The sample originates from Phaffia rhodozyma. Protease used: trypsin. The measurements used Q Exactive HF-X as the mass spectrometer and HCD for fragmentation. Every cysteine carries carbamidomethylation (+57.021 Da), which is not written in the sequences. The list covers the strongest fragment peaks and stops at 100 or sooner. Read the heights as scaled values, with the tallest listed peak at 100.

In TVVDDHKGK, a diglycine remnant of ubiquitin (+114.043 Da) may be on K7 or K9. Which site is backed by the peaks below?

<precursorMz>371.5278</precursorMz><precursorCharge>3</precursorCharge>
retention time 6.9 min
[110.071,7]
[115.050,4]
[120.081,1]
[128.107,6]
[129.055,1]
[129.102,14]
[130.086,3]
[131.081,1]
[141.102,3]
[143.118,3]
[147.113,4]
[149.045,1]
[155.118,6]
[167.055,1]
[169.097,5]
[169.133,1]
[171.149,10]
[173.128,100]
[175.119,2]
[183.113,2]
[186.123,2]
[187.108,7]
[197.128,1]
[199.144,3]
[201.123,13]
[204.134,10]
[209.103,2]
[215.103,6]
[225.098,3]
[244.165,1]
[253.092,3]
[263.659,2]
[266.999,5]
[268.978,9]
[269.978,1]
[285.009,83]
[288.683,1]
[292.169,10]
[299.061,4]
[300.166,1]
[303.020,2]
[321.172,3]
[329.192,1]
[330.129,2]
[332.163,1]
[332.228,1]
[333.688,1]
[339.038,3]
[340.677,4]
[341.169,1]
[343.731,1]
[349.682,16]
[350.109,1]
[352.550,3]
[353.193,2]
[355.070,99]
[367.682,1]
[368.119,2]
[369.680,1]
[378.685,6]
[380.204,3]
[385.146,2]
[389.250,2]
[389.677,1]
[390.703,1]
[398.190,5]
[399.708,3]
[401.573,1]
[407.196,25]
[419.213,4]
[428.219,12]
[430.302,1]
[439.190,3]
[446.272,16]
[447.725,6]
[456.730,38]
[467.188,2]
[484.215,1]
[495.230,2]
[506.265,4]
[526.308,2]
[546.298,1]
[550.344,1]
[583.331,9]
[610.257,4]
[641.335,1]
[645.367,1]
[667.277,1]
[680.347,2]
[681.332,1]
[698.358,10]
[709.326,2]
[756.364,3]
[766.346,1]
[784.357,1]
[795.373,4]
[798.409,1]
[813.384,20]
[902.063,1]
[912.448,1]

The modification resides on K7; written in full, TVVDDHK[GG]GK. Ion evidence (y1+ at 147.113 and y2+ at 204.134) fits K7, not K9.

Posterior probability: 99%
Assigned peaks: y1+ (147.113); y2+ (204.134); y3+ (446.272); y4+ (583.331); y4++ (292.169); y5+ (698.358); y5++ (349.682); y6+ (813.384); y6++ (407.196); y7+ (912.448); y7++ (456.730); y8++ (506.265); b2+ (201.123); y1-H2O+ (129.102); y1-NH3+ (130.086); y2-H2O+ (186.123); y2-NH3+ (187.108); y5-H2O+ (680.347); y5-NH3+ (681.332); y5-H2O++ (340.677); y5-NH3++ (341.169); y6-H2O+ (795.373); y6-H2O++ (398.190); y7-H2O++ (447.725); b2-H2O+ (183.113); a2+ (173.128); int(VV-CO) (171.149); int(VV) (199.144); int(VD) (215.103); int(DH-CO) (225.098); int(DH) (253.092); int(K[GG]G) (300.166); int(VDD) (330.129); int(DDH) (368.119); int(HK[GG]) (380.204); int(VDDH) (467.188); int(DHK[GG]) (495.230); int(DDHK[GG]) (610.257); H immonium (110.071)